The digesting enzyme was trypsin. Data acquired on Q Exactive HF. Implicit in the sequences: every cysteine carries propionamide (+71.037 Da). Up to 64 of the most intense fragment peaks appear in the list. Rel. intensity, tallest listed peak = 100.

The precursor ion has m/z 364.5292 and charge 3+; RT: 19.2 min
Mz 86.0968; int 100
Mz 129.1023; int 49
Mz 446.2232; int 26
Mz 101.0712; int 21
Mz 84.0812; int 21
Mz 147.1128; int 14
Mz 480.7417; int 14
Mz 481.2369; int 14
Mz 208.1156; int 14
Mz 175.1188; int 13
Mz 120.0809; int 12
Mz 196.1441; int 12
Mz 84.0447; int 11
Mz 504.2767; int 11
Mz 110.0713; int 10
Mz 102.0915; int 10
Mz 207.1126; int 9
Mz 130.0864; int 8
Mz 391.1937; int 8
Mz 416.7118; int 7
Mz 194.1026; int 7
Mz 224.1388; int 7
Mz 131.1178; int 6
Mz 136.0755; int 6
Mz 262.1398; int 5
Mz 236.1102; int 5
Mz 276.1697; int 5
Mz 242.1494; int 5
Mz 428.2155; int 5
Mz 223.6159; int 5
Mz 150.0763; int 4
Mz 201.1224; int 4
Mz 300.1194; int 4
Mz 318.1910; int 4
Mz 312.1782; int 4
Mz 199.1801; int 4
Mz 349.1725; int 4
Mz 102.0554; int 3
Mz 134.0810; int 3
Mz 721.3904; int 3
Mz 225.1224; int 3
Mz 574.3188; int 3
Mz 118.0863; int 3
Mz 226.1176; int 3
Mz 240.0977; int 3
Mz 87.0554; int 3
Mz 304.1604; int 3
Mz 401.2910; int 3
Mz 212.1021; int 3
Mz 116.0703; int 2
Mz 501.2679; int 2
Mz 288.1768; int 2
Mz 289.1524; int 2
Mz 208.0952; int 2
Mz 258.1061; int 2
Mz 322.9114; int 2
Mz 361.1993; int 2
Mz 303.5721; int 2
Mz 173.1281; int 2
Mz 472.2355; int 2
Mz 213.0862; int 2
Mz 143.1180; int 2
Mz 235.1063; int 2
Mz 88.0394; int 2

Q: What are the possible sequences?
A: IQEFKPSDK, almost certain

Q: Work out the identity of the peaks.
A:
  147.1128 y(1)
  262.1398 y(2)
  349.1725 y(3)
  446.2232 y(4)
  223.6159 y(4)++
  574.3188 y(5)
  721.3904 y(6)
  361.1993 y(6)++
  242.1494 b(2)
  129.1023 y(1)-H2O
  130.0864 y(1)-NH3
  428.2155 y(4)-H2O
  416.7118 y(7)-H2O++
  480.7417 y(8)-H2O++
  481.2369 y(8)-NH3++
  224.1388 b(2)-H2O
  225.1224 b(2)-NH3
  240.0977 internal-QE-H2O
  258.1061 internal-QE
  276.1697 internal-FK
  300.1194 internal-PSD
  84.0447 immonium E-H2O
  84.0812 immonium K-NH3
  86.0968 immonium L/I
  88.0394 immonium D
  101.0712 immonium Q
  102.0554 immonium E
  120.0809 immonium F

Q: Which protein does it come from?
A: Ubiquitin-like modifier-activating enzyme 6 (UBA6, A4FV03), residues 792 to 800.

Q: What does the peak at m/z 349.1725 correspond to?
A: That peak, m/z 349.1725, is y(3): the last 3 residues (SDK), charge 1+.

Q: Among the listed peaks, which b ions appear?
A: b2.

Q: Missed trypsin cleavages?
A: None were missed.